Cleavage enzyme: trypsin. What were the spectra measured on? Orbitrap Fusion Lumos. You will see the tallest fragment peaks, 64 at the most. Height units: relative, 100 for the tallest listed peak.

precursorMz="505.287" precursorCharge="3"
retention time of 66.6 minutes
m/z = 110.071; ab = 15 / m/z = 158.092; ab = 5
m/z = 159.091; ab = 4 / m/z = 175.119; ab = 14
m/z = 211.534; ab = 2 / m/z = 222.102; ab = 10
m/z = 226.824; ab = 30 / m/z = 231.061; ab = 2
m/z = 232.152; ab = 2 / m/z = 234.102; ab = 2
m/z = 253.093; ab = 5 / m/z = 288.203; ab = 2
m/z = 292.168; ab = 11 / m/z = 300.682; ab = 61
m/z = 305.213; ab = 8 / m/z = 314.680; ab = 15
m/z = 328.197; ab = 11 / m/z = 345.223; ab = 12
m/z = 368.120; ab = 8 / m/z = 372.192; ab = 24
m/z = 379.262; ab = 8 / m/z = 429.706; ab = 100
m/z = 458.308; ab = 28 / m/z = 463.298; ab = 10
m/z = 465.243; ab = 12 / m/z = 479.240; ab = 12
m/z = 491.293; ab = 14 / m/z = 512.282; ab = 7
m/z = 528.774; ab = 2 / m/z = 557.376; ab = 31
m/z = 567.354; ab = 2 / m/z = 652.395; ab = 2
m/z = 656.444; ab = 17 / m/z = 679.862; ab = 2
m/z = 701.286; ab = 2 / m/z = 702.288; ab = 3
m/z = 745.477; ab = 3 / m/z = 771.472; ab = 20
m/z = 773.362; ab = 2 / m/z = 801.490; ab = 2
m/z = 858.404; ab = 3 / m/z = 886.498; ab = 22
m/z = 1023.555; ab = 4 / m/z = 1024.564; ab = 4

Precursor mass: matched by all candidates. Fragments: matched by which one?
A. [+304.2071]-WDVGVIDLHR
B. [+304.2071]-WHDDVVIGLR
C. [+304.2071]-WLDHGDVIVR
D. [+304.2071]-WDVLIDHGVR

B, [+304.2071]-WHDDVVIGLR. b and y ions that find a matching peak: 4 for A, 17 for B, 4 for C and 4 for D.

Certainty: firm
Marked peaks:
- 110.07: imm(H)
- 158.09: y1-NH3
- 159.09: imm(W)
- 175.12: y1
- 231.06: internal-DD
- 253.09: internal-HD
- 288.20: y2
- 305.21: tag ion
- 314.68: b2²⁺
- 328.20: y3-NH3
- 345.22: y3
- 368.12: internal-HDD
- 372.19: b3²⁺
- 429.71: b4²⁺
- 458.31: y4
- 463.30: a1
- 479.24: b5²⁺
- 491.29: b1
- 512.28: y9²⁺
- 528.77: b6²⁺
- 557.38: y5
- 656.44: y6
- 771.47: y7
- 858.40: b4
- 886.50: y8
- 1023.56: y9
- 1024.56: y9+i